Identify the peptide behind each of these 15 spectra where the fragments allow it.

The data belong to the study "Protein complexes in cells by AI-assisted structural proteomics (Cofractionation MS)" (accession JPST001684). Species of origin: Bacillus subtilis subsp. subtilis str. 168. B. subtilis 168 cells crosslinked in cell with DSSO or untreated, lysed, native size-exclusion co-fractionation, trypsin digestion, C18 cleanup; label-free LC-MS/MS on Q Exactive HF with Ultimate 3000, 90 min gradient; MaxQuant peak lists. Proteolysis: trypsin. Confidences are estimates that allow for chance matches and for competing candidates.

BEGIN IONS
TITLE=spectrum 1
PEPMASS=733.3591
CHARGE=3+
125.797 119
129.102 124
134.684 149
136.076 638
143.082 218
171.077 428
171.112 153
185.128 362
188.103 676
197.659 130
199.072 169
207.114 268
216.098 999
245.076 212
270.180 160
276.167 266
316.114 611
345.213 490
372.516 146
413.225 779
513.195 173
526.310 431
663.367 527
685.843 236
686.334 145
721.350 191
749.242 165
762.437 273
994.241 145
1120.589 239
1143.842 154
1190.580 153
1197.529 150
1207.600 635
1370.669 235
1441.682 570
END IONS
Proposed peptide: NTDEALLAYQN(-17.03)GYVHLHTR (0.55); or NTDEALLAYQ(-17.03)NGYVHLHTR (0.20); or other (0.25)
These differ only in where the modification sits.
Peaks accounted for for the first candidate: 216.098 = b2; 413.225 = y3; 188.103 = a2; 136.076 = imm Y; 1207.600 = y10; 316.114 = internal-DEA; 1441.682 = y12; 663.367 = y5; 526.310 = y4; 185.128 = internal-AL; 762.437 = y6; 207.114 = y3(2+); 276.167 = y2; 685.843 = y11(2+); 1370.669 = y11; 245.076 = internal-DE; 721.350 = y12(2+); 513.195 = b5-H2O; 199.072 = b2-NH3; 1190.580 = y10-NH3

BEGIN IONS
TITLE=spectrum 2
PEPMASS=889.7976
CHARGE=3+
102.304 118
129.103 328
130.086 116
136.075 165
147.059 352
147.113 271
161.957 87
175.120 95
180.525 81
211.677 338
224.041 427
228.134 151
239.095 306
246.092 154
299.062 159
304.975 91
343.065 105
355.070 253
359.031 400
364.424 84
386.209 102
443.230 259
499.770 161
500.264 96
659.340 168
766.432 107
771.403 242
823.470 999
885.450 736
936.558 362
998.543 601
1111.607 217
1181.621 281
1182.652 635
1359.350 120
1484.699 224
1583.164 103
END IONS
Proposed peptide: RNTANTLNIIAC[+71.0371]ENMIGGSSFLKK selected as M+1 (0.90)
Peaks accounted for: 823.470 = y8; 885.450 = b8; 1182.652 = b11; 998.543 = b9; 936.558 = y9; 129.103 = y1-H2O; 1181.621 = y11; 147.113 = y1; 443.230 = b4; 771.403 = b7; 1484.699 = y13; 1111.607 = b10; 499.770 = b9(2+); 228.134 = internal-LN; 130.086 = y1-NH3; 766.432 = y7; 386.209 = b7(2+)

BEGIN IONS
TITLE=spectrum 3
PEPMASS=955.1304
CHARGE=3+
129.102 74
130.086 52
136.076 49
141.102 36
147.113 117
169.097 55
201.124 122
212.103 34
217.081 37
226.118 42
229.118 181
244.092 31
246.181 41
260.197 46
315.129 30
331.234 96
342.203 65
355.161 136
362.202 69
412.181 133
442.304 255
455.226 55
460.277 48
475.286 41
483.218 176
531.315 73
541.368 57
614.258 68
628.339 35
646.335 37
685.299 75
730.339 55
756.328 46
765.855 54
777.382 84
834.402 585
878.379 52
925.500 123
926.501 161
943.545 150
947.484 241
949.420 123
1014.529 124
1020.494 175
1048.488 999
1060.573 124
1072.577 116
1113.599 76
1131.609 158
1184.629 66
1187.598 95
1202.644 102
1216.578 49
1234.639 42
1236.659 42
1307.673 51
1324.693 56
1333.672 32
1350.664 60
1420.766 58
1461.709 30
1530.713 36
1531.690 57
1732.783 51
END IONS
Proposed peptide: RGEFMNE(+14.02)AVPAGEGAMAAILGMDAEALK (0.30); or RGE(+14.02)FMNEAVPAGEGAMAAILGMDAEALK (0.30); or R(+14.02)GEFMNEAVPAGEGAMAAILGMDAEALK (0.25); or other (0.15)
These differ only in where the modification sits.
Peaks accounted for for the first candidate: 1048.488 = b9; 834.402 = y8; 947.484 = y9; 483.218 = internal-PAGEGA; 1020.494 = a9; 1131.609 = y11; 355.161 = internal-PAGE; 412.181 = internal-PAGEG; 1060.573 = y10; 949.420 = b8; 147.113 = y1; 1202.644 = y12; 331.234 = y3; 777.382 = y7; 1113.599 = y11-H2O; 129.102 = y1-H2O; 531.315 = y5; 1184.629 = y12-H2O; 169.097 = internal-PA; 730.339 = b14(2+); 765.855 = b15(2+); 130.086 = y1-NH3; 878.379 = b7; 1732.783 = b17; 1216.578 = b11; 460.277 = y4; 260.197 = y2; 226.118 = internal-PAG; 646.335 = y6; 1530.713 = b15; 141.102 = internal-PA-CO; 244.092 = internal-GEG; 315.129 = internal-AGEG

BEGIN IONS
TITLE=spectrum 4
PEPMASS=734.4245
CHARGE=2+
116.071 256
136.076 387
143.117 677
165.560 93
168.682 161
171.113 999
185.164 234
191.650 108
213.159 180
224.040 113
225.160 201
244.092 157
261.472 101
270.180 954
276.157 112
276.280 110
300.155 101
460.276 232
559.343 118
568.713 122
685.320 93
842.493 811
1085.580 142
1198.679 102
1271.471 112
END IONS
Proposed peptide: unassigned

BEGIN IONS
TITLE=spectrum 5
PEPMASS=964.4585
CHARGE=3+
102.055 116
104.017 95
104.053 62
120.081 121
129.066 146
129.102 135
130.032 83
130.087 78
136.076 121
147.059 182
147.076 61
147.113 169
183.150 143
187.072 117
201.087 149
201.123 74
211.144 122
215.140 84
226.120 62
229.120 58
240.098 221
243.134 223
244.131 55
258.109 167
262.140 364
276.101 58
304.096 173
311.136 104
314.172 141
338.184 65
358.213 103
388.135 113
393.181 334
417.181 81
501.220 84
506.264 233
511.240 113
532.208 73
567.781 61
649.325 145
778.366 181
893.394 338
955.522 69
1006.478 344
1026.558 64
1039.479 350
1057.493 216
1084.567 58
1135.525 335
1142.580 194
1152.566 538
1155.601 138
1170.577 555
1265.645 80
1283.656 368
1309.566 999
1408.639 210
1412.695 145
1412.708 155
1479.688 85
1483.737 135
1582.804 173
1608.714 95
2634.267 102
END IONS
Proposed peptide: EQAEELRNSLIEAVC[+71.0371]ELDEE[+14.0157]LMDK (0.40); or other (0.60)
Peaks accounted for: 1309.566 = y10; 1170.577 = b10; 1152.566 = b10-H2O; 1283.656 = b11; 262.140 = y2; 1039.479 = b9-H2O; 1006.478 = y8; 893.394 = y7; 1135.525 = y9; 393.181 = y3; 506.264 = y4; 243.134 = internal-EL; 240.098 = b2-H2O; 1057.493 = b9; 1408.639 = y11; 1142.580 = a10; 778.366 = y6; 304.096 = internal-C[+71.0371]E; 1582.804 = b14; 147.113 = y1; 258.109 = b2; 201.087 = internal-AE; 649.325 = y5; 1412.695 = b12; 314.172 = internal-IEA; 129.102 = y1-H2O; 1483.737 = b13; 102.055 = a1; 388.135 = internal-DEE[+14.0157]; 311.136 = b3-H2O; 2634.267 = y22; 1608.714 = y13; 501.220 = internal-LDEE[+14.0157]; 215.140 = internal-EL-CO; 417.181 = internal-C[+71.0371]EL; 1265.645 = b11-H2O; 130.087 = y1-NH3; 201.123 = internal-SL; 532.208 = internal-C[+71.0371]ELD; 104.053 = imm M; 229.120 = internal-LD; 276.101 = internal-C[+71.0371]E-CO; 244.131 = y2-H2O

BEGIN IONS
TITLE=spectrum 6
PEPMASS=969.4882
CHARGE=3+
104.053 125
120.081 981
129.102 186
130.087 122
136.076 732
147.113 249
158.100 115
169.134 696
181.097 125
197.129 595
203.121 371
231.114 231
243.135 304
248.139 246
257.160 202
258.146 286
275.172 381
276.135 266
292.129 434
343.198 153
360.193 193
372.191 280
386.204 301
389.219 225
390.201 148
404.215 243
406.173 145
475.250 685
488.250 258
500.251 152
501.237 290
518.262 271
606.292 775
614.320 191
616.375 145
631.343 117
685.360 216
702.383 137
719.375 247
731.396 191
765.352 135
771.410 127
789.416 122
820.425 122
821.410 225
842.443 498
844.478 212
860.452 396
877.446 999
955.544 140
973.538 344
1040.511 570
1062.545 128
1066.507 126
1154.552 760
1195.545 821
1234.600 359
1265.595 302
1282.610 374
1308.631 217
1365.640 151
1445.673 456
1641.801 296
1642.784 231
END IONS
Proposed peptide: QFLEIASALFGSPVYQNYGTIMAEQK selected as M+1 (0.99)
Peaks accounted for: 877.446 = y8; 120.081 = imm F; 606.292 = y5; 1154.552 = y10; 136.076 = imm Y; 169.134 = internal-PV-CO; 475.250 = y4; 197.129 = internal-PV; 1040.511 = y9; 842.443 = b8-H2O; 1445.673 = y12; 292.129 = internal-YQ; 860.452 = b8; 275.172 = y2; 1282.610 = y11; 973.538 = b9; 243.135 = internal-LE; 1265.595 = y11-NH3; 386.204 = y3-H2O; 1641.801 = y14; 501.237 = b4-NH3; 258.146 = y2-NH3; 372.191 = b3-NH3; 518.262 = b4; 276.135 = b2; 488.250 = internal-PVYQ; 147.113 = y1; 719.375 = y6; 248.139 = a2; 404.215 = y3; 389.219 = b3; 821.410 = y14(2+); 685.360 = b6-NH3; 257.160 = y2-H2O; 360.193 = y6(2+); 614.320 = b5-NH3; 129.102 = y1-H2O; 343.198 = internal-IASA; 500.251 = b4-H2O; 390.201 = internal-FLE; 406.173 = internal-YQN; 702.383 = b6; 771.410 = b7-H2O; 104.053 = imm M; 789.416 = b7; 130.087 = y1-NH3; 820.425 = y7; 631.343 = b5

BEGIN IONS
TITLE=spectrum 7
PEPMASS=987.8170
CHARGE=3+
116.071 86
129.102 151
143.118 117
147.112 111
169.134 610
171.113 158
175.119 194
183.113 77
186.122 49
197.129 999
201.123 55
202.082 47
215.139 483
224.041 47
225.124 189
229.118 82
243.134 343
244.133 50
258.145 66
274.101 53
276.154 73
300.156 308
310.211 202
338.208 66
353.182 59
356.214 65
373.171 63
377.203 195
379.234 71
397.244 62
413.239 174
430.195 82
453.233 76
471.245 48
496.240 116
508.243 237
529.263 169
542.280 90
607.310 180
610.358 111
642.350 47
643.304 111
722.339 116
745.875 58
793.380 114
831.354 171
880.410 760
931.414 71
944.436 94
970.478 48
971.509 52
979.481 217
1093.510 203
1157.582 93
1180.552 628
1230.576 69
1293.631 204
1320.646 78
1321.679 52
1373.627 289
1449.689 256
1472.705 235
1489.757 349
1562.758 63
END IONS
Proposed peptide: E[+14.0157]VLDAC[+71.0371]DIKDADVPVISNVSADVMTEK (0.40); or other (0.60)
Peaks accounted for: 197.129 = internal-VP; 880.410 = y8; 1180.552 = y11; 169.134 = internal-VP-CO; 215.139 = a2; 1489.757 = y14; 243.134 = b2; 300.156 = internal-LDA; 1373.627 = b12; 508.243 = y4; 1472.705 = b13; 979.481 = y9; 1293.631 = y12; 1093.510 = y10; 310.211 = internal-PVI; 377.203 = y3; 225.124 = b2-H2O; 607.310 = y5; 831.354 = b7; 129.102 = y1-H2O; 722.339 = y6; 793.380 = y7; 610.358 = internal-PVISNV; 147.112 = y1; 944.436 = b8; 542.280 = b5; 116.071 = a1; 430.195 = internal-KDAD; 229.118 = internal-LD; 183.113 = internal-IS-H2O; 453.233 = b4-H2O; 276.154 = y2; 258.145 = y2-H2O; 338.208 = b3-H2O; 356.214 = b3; 373.171 = internal-VSAD; 397.244 = internal-PVIS; 201.123 = internal-IS; 274.101 = internal-SAD; 471.245 = b4; 202.082 = internal-SN

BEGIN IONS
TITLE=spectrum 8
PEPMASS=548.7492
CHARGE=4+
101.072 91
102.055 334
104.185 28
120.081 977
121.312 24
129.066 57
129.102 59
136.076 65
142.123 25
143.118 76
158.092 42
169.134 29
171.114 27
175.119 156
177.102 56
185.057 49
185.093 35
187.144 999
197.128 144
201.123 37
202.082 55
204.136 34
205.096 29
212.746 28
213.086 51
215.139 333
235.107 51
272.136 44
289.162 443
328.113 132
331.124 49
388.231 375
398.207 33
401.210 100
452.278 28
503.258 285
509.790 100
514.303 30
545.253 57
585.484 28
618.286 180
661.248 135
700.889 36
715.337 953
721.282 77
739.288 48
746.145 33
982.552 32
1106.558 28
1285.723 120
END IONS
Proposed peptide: no reliable match

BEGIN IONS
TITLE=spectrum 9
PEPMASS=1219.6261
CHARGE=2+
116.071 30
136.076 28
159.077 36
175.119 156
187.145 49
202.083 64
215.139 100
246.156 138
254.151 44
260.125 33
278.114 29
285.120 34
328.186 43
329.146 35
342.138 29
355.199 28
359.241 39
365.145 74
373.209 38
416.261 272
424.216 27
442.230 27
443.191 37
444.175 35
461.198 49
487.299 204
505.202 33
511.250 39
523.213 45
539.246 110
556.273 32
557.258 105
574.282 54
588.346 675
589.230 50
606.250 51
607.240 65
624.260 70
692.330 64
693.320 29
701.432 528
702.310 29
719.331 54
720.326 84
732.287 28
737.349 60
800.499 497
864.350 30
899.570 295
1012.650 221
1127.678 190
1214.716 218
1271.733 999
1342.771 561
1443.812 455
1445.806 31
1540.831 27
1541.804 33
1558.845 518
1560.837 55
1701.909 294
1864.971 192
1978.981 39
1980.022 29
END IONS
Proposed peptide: ITGTSNYE(+14.02)DTAGSDIVVITAGIAR (0.90)
Peaks accounted for: 1271.733 = y13; 588.346 = y6; 1342.771 = y14; 701.432 = y7; 1558.845 = y16; 800.499 = y8; 1443.812 = y15; 899.570 = y9; 1701.909 = y17; 416.261 = y4; 1012.650 = y10; 1214.716 = y12; 487.299 = y5; 1864.971 = y18; 1127.678 = y11; 175.119 = y1; 246.156 = y2; 557.258 = b6-NH3; 215.139 = b2; 720.326 = b7-NH3; 365.145 = internal-SNY; 202.083 = internal-SN; 737.349 = b7; 574.282 = b6; 719.331 = b7-H2O; 187.145 = a2; 254.151 = b3-H2O; 328.186 = internal-DIV; 359.241 = y3; 373.209 = b4; 159.077 = internal-TG; 1541.804 = y16-NH3; 260.125 = internal-TGT; 556.273 = b6-H2O; 278.114 = internal-NY; 136.076 = imm Y; 355.199 = b4-H2O; 1540.831 = y16-H2O; 442.230 = b5-H2O

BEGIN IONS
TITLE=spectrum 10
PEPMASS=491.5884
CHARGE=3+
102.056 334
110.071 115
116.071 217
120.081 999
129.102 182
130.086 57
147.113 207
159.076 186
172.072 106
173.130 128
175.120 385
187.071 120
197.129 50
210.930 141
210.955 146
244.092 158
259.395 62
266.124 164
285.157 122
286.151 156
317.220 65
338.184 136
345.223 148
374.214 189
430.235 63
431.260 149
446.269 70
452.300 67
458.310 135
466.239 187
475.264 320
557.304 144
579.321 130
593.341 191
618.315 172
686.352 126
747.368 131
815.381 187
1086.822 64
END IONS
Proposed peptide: TVHQLFEE(+14.02)TAQR (0.85); or other (0.15)
Peaks accounted for: 120.081 = imm F; 175.120 = y1; 102.056 = imm E; 475.264 = y4; 374.214 = y3; 466.239 = b4; 618.315 = y5; 266.124 = internal-HQ; 286.151 = y2-NH3; 338.184 = b3; 747.368 = y6; 579.321 = b5; 173.130 = a2; 686.352 = y11(2+); 110.071 = imm H

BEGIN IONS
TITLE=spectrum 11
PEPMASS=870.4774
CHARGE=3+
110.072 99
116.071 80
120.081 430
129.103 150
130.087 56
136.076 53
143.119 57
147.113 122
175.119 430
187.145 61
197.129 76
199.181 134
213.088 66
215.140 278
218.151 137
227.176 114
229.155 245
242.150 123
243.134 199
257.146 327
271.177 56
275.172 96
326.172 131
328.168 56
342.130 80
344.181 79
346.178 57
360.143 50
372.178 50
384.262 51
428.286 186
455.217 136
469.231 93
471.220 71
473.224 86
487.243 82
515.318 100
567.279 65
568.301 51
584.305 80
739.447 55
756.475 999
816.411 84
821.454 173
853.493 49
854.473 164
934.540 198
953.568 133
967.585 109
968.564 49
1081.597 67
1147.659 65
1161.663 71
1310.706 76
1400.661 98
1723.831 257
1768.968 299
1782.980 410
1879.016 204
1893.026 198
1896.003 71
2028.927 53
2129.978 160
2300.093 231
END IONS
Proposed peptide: unassigned

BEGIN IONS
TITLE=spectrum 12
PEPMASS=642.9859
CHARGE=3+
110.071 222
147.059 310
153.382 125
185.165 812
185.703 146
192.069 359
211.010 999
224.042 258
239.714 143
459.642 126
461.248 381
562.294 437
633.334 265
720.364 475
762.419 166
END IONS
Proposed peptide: VLGQLHGGPSSC[+71.0371]SATGTNR[+14.0157] (0.35); or other (0.65)
Peaks accounted for: 185.165 = a2; 720.364 = y7; 562.294 = y5; 461.248 = y4; 633.334 = y6; 110.071 = imm H; 762.419 = b8

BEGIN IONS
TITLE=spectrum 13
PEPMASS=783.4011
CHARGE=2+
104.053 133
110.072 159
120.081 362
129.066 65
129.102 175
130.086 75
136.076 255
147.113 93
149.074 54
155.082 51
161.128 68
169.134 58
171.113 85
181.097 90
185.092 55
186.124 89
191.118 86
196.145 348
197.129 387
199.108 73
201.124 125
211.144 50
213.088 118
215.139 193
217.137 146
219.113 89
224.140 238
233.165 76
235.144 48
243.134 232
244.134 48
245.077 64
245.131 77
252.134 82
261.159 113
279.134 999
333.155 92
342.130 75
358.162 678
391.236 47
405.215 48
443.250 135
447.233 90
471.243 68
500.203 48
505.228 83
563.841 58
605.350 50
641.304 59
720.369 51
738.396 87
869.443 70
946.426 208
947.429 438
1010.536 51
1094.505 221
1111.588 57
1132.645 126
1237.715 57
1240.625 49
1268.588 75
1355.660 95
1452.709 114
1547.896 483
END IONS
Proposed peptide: LPDETEYLE(+14.02)LTTK (0.35); or other (0.65)
Peaks accounted for: 136.076 = imm Y; 129.102 = y1-H2O; 1452.709 = y12; 1355.660 = y11; 147.113 = y1; 130.086 = y1-NH3; 1111.588 = y9; 1010.536 = y8; 211.144 = b2; 605.350 = y5; 1240.625 = y10

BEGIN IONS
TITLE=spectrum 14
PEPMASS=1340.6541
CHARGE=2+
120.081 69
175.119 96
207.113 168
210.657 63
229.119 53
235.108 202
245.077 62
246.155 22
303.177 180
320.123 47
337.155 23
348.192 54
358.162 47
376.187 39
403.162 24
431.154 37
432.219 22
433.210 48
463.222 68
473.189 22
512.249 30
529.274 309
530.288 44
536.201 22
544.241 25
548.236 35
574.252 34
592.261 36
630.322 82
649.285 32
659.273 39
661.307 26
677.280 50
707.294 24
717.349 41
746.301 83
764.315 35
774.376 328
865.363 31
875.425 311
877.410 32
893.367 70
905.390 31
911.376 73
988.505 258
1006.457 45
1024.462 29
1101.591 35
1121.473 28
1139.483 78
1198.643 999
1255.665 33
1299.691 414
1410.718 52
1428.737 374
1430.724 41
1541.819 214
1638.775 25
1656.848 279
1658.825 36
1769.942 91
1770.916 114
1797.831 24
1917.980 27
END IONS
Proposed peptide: SFLDEN(+0.98)GFLDIETPILTGSTPEGAR (0.99)
Peaks accounted for: 1198.643 = y12; 1299.691 = y13; 1428.737 = y14; 774.376 = y8; 875.425 = y9; 529.274 = y5; 1656.848 = y16; 988.505 = y10; 1541.819 = y15; 235.108 = b2; 303.177 = y3; 207.113 = a2; 175.119 = y1; 1769.942 = y17; 746.301 = b7-H2O; 630.322 = y6; 1139.483 = b10; 911.376 = b8; 893.367 = b8-H2O; 120.081 = imm F; 463.222 = b4; 245.077 = internal-DE; 348.192 = b3; 229.119 = internal-LD; 1410.718 = y14-H2O; 433.210 = internal-N(+0.98)GFL; 320.123 = internal-N(+0.98)GF; 358.162 = internal-LDE; 1006.457 = b9-H2O; 717.349 = y7; 376.187 = internal-FLD; 592.261 = b5; 764.315 = b7; 1101.591 = y11; 574.252 = b5-H2O; 512.249 = y5-NH3; 1024.462 = b9; 1121.473 = b10-H2O; 707.294 = b6; 246.155 = y2; 432.219 = y4; 473.189 = internal-LDEN(+0.98)

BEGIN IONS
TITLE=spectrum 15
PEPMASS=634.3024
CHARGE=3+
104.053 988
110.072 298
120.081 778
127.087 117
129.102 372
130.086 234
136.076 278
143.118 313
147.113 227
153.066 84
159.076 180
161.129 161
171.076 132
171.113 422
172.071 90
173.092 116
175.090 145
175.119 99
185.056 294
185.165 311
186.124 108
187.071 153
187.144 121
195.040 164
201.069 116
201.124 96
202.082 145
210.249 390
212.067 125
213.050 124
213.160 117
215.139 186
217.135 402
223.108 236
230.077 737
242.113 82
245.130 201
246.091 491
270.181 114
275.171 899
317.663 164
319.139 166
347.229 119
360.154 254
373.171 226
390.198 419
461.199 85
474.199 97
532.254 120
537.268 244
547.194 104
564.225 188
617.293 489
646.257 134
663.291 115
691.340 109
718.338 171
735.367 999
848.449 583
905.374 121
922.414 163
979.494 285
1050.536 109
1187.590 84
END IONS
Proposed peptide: no peptide assigned